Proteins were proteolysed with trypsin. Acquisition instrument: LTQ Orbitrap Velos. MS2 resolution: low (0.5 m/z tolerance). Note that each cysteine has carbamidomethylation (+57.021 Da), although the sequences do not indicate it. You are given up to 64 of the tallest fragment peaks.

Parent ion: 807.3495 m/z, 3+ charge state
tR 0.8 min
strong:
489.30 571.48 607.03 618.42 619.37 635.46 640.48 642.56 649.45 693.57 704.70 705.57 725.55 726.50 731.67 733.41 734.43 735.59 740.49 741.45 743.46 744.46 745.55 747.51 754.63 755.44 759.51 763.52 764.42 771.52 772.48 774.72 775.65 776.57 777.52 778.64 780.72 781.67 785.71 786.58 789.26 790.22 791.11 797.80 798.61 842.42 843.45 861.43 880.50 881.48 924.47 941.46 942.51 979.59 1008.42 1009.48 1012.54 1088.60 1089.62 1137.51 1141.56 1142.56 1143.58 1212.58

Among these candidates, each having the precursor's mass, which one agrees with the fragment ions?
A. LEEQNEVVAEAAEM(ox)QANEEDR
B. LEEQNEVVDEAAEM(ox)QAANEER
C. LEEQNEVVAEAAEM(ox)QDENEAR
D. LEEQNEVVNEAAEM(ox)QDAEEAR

C - LEEQNEVVAEAAEM(ox)QDENEAR. For the b and y ions, the match counts are 15 for A, 7 for B, 17 for C and 7 for D.

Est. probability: 0.99
Peak annotations:
489.30 → y4
571.48 → b10(2+)
607.03 → b11(2+)
618.42 → y5
640.48 → y11(2+)
642.56 → b12(2+)
733.41 → y6
740.49 → y13(2+)
743.46 → b6
744.46 → b6+i
842.42 → b7
843.45 → b7+i
861.43 → y7
924.47 → b8-17
941.46 → b8
942.51 → b8+i
1008.42 → y8
1009.48 → y8+i
1012.54 → b9
1089.62 → y19(2+)
1137.51 → y9
1141.56 → b10
1212.58 → b11